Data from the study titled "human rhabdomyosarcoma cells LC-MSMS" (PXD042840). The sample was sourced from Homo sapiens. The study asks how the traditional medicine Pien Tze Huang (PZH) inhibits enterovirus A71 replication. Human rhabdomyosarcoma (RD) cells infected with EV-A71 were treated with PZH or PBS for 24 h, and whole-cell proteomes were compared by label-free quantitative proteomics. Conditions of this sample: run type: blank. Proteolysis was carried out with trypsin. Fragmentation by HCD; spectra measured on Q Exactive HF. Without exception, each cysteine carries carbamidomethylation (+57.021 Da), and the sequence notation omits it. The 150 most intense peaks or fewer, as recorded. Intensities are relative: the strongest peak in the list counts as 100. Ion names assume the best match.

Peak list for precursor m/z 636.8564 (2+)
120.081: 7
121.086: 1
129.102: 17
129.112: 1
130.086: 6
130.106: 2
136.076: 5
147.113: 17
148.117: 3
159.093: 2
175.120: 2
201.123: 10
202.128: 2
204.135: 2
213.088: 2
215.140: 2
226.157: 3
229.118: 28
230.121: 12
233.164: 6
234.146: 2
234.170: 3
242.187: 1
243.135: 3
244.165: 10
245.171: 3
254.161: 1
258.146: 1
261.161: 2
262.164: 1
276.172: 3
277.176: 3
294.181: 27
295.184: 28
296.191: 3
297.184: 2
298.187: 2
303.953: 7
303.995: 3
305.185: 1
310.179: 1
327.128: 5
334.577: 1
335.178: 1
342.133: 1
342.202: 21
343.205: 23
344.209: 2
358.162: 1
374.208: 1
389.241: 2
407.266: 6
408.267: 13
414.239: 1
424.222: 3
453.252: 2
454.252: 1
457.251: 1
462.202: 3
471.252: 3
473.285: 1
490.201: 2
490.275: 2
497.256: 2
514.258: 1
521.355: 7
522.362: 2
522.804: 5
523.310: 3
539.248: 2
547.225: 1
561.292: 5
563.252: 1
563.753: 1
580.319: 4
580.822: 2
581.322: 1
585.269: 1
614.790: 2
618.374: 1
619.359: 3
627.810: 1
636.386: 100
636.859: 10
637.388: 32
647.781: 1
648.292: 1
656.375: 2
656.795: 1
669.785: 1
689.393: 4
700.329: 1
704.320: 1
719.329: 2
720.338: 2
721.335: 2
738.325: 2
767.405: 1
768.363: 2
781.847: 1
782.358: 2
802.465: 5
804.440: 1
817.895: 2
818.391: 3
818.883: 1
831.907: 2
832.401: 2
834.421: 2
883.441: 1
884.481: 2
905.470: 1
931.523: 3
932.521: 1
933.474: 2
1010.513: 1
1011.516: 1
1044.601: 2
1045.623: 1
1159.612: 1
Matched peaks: y1-H2O at 129.102 | y1-NH3 at 130.086 | y1-H2O iso1 at 130.106 | y1 at 147.113 | y1 iso1 at 148.117 | a2 at 201.123 | a2 iso1 at 202.128 | b2 at 229.118 | y2-H2O at 258.146 | b3 at 342.202 | internal DLE at 358.162 | y3 at 389.241 | internal LKGD at 414.239 | y8-H2O++ at 457.251 | b4 at 471.252 | b9-H2O++ at 490.275 | y9++ at 522.804 | y9++ iso1 at 523.310 | y5 at 561.292 | y10++ at 580.319 | y10++ iso1 at 580.822 | y10++ iso2 at 581.322 | precursor++ at 636.859 | y6 at 689.393 | y7 at 802.465 | b8 at 884.481 | y8 at 931.523 | y8 iso1 at 932.521 | y9 at 1044.601 | y10 at 1159.612
Peptide call: LDLELKGDIEK
Chance of being right: 99%
Mods: none
Elemental formula: C56H97N13O20
Calculated mass: 1271.6973 Da
Error: +0.8 ppm
Explained intensity: 29%
Bond coverage: 8 of 10
Neutral mass: 1271.698 Da
Peptide ends: one end was not made by the enzyme
Residues whose order the peaks leave open: G7-D8, I9-E10